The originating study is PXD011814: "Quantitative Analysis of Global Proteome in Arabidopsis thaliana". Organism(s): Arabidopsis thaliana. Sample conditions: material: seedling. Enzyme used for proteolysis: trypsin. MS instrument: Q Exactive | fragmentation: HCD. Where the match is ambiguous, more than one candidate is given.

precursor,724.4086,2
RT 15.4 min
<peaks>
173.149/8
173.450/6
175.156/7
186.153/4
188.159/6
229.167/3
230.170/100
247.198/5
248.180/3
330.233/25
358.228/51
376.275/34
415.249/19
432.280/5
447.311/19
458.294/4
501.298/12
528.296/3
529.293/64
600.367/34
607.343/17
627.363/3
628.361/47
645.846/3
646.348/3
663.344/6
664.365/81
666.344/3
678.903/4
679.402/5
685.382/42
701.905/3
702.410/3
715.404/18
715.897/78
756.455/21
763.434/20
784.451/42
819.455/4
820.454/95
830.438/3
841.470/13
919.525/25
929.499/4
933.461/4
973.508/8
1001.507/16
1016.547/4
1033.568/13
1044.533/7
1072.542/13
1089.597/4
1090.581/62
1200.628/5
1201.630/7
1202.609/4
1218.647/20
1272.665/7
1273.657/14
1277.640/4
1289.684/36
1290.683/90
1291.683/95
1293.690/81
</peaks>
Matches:
1. [TMT6plex]-QGNVGVGC[Carbamidomethyl]AK[TMT6plex] [near certain]
Modified residues: a TMT 6/10/11-plex tag on the N-terminus, carbamidomethylation on C8 and a TMT 6/10/11-plex tag on K10
Chemical formula: C55[13C]8H108N16[15N]2O18S
Calculated monoisotopic mass: 1446.8019 Da
Precursor mass error: +0.5 ppm
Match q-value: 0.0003
Precursor neutral mass: 1446.803 Da
Residues the ladder does not order: none
Fragment matches: y1 at 376.28 | y2 at 447.31 | y3 at 607.34 | y4 at 664.37 | y5 at 763.43 | y6 at 820.45 | y7 at 919.53 | y8 at 1033.57 | y9 at 1090.58 | b1 at 358.23 | b2 at 415.25 | b3 at 529.29 | b4 at 628.36 | b5 at 685.38 | b6 at 784.45 | b7 at 841.47 | b8 at 1001.51 | b9 at 1072.54 | y8-NH3 at 1016.55 | a1 at 330.23 | a3 at 501.30 | a4 at 600.37 | a6 at 756.46 | a8 at 973.51 | parent-H2O^2 at 715.40 | parent-NH3^2 at 715.90 | whole tag at 230.17